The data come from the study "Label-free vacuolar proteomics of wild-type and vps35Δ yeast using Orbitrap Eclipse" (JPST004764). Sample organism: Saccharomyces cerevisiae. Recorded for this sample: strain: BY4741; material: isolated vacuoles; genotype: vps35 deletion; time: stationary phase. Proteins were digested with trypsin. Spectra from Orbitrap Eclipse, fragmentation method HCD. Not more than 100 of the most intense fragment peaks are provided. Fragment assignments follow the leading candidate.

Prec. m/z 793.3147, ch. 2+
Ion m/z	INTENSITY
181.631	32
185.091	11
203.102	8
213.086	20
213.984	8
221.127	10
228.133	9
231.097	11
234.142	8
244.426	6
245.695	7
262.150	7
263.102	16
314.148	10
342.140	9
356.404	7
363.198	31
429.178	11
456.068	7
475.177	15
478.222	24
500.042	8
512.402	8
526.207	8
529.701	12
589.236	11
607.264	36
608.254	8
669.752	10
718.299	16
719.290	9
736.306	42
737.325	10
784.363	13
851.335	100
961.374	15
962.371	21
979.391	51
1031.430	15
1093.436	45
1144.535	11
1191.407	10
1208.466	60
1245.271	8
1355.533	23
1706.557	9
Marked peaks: 262.150 (y2 +SR); 363.198 (y3 +T); 478.222 (y4 +D); 607.264 (y5 +E); 736.306 (y6 +E); 851.335 (y7 +D); 979.391 (y8 +Q); 1093.436 (y9 +N); 1208.466 (y10 +D); 1355.533 (y11 +F); 231.097 (b2 +ET); 718.299 (y6-H2O); 719.290 (y6-NH3); 961.374 (y8-H2O); 962.371 (y8-NH3); 669.752 (y11-NH3²⁺); 213.086 (b2-H2O); 475.177 (b4-H2O); 203.102 (a2); 263.102 (internal FD)
Suggested sequence: ETFDNQDEEDTSR (confidence 99%)
Calculated monoisotopic mass: 1584.6176 Da
Precursor mass error: -1.7 ppm
Matched intensity: 68%
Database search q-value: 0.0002
Source protein: Inner nuclear membrane protein HEH2 (HEH2, Q03281)
Termini: one end was not made by the enzyme